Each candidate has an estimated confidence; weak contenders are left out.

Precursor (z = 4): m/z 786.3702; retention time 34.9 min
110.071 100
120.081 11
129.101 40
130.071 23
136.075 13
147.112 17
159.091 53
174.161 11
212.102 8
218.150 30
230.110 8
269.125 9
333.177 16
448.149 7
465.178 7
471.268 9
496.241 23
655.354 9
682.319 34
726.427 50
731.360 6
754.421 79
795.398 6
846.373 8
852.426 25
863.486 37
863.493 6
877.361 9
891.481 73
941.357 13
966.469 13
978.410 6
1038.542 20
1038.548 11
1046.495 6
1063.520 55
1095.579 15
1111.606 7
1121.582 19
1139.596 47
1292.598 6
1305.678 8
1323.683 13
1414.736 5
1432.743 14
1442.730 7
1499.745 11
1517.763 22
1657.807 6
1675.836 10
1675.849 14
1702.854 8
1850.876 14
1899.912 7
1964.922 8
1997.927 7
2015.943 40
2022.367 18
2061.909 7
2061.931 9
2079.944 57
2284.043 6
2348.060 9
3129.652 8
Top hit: SLNRPSVHFTPSHGWM(+15.99)NDPNGLWYDAK
Confidence in the match: favoured
Runners-up: SLNRPSVHFTPSHGW(+15.99)MNDPNGLWYDAK (outside chance)
Observed mass: 3141.452 Da
Peak annotations, assuming the first: 110.071 Imm-H, 754.421 b7, 891.481 b8, 2079.944 b18, 1063.520 y9, 159.091 Imm-W, 726.427 a7, 1139.596 b10, 2015.943 b18-CH4SO, 863.486 a8, 682.319 y5, 218.150 y2, 852.426 y7, 496.241 y4, 1517.763 b14, 1121.582 b10-H2O, 147.112 y1, 333.177 y3, 1850.876 b16, 136.075 Imm-Y, 966.469 y8, 1323.683 b12, 1038.548 b9, 1499.745 b14-H2O, 120.081 Imm-F, 655.354 b6, 269.125 internal-PNG, 2348.060 b21, 471.268 b4, 2061.931 b18-H2O, 1305.678 b12-H2O, 212.102 internal-PN, 1964.922 b17, 465.178 internal-WYD, 1111.606 a10, 1442.730 b13-H2O, 1046.495 y9-NH3, 795.398 y6, 1292.598 y11

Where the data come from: The sample was digested using trypsin.